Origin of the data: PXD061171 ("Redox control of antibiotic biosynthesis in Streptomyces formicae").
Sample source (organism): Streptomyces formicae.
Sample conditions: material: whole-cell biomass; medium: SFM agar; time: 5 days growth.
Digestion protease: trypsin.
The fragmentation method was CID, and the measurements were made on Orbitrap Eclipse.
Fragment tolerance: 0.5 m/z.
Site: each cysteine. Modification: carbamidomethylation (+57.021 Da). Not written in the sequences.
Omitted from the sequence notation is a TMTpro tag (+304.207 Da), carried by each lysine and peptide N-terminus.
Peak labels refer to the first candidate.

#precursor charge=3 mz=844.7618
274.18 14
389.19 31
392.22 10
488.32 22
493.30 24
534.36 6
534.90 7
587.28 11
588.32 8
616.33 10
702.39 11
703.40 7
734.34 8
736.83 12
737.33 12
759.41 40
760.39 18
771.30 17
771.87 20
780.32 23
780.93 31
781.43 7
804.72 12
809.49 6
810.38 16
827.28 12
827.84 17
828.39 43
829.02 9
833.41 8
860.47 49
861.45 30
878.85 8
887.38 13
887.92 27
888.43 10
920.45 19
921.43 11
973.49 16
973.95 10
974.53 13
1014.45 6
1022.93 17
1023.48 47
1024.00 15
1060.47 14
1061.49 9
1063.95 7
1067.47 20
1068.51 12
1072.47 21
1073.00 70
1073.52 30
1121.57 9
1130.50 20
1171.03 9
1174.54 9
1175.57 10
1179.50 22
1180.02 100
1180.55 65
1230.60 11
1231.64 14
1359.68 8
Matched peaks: b(19)++ 1180.02 | b(17)++ 1073.00 | y(8) 860.47 | b(16)++ 1023.48 | y(7) 759.41 | y(3) 389.19 | y(8) iso1 861.45 | b(13)++ 887.92 | b(2) 493.30 | b(11)++ 780.32 | y(4) 488.32 | b(7) 1067.47 | b(18)++ 1130.50 | b(6) 920.45 | y(7) iso1 760.39 | y(9) 973.49 | y(2) 274.18 | y(10) 1060.47 | b(7) iso1 1068.51 | b(10)++ 737.33 | b(6) iso1 921.43 | y(5) 587.28 | y(6) 702.39 | b(8) 1230.60 | b(15)++ 973.95 | b(1) 392.22 | y(11) 1174.54 | y(10) iso1 1061.49 | b(5) 734.34 | b(7)++ 534.36
Sequence: STPGSWFYQNSITGDVVDVR
Probability correct: 0.99
Theoretical neutral mass: 2531.2617 Da
Mass error: +0.7 ppm
Intensity explained: 58%
Backbone bonds with an ion: 17 of 19
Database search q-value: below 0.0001
Protein: Putative lipoprotein (KY5_5078, A0A291QF03)
Position in protein: 370-389
Observed mass: 2531.264 Da